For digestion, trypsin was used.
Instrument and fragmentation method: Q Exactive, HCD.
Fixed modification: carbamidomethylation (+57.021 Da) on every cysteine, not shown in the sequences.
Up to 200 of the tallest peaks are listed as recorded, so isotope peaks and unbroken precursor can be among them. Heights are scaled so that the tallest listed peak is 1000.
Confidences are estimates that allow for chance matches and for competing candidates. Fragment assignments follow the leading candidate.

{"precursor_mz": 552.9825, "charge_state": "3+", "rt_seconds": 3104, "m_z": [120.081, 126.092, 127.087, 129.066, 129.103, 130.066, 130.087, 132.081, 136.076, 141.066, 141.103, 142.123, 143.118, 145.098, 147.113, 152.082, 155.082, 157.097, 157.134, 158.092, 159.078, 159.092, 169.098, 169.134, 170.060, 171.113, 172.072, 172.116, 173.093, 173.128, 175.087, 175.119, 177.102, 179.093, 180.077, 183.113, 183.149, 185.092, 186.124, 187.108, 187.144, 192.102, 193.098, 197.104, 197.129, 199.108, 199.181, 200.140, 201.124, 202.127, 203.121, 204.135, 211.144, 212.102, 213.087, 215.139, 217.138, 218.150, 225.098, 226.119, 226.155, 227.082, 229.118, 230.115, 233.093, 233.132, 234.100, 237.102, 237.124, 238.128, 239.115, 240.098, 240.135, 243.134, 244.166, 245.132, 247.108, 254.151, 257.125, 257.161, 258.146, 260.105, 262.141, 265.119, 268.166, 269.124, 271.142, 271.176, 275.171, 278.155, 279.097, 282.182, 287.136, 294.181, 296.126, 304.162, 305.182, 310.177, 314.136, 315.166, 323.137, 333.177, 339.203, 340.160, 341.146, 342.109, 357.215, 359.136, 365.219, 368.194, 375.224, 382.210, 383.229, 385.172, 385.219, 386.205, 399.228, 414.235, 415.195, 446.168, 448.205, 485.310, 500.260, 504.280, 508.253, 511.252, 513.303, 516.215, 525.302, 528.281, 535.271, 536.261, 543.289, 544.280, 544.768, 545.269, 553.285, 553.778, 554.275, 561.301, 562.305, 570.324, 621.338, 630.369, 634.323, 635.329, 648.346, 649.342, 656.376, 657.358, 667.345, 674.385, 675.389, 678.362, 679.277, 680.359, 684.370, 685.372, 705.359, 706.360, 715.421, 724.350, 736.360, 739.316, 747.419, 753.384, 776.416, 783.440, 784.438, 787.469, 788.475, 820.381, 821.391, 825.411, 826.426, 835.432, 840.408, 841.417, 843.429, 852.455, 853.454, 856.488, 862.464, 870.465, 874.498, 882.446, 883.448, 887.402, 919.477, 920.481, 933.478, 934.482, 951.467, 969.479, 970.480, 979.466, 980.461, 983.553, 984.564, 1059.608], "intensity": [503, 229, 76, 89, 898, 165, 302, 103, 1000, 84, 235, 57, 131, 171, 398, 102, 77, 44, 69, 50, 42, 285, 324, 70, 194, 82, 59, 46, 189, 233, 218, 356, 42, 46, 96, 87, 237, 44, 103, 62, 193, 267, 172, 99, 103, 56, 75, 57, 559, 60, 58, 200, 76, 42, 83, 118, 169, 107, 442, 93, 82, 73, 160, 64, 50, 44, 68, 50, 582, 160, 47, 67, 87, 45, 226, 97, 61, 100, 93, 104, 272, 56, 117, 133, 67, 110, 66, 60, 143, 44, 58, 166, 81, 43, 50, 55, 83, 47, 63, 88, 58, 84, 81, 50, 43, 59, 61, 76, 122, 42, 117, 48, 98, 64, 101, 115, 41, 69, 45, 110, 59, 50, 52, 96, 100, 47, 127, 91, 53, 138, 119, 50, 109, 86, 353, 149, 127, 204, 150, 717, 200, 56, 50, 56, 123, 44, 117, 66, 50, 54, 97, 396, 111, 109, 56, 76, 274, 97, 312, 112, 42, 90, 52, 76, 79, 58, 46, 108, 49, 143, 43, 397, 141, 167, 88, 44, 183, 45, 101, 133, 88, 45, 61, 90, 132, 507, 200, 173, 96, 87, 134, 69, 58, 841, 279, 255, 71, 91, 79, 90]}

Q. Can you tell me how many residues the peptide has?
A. Residue count: 16.

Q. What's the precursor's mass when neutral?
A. Take the m/z, subtract 1.00728, multiply what remains by 3, and you get 1655.926 Da.

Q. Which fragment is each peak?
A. 147.113 [y1]; 275.171 [y2]; 504.280 [y4]; 561.301 [y5]; 674.385 [y6]; 787.469 [y7]; 874.498 [y8]; 357.215 [b3]; 414.235 [b4]; 513.303 [b5]; 570.324 [b6]; 684.370 [b7]; 783.440 [b8]; 870.465 [b9]; 983.553 [b10]; 129.103 [y1-H2O]; 130.087 [y1-NH3]; 257.161 [y2-H2O]; 258.146 [y2-NH3]; 385.219 [y3-H2O]; 386.205 [y3-NH3]; 543.289 [y5-H2O]; 544.280 [y5-NH3]; 656.376 [y6-H2O]; 657.358 [y6-NH3]; 856.488 [y8-H2O]; 211.144 [b2-NH3]; 339.203 [b3-H2O]; 199.108 [b4-NH3(2+)]; 667.345 [b7-NH3]; 852.455 [b9-H2O]; 485.310 [a5]; 562.305 [y5 13C]; 675.389 [y6 13C]; 685.372 [b7 13C]; 784.438 [b8 13C]; 788.475 [y7 13C]; 853.454 [b9-H2O 13C]; 984.564 [b10 13C]

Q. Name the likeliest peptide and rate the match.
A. KVEGVGNVSLLGTQQK
Match probability: 99%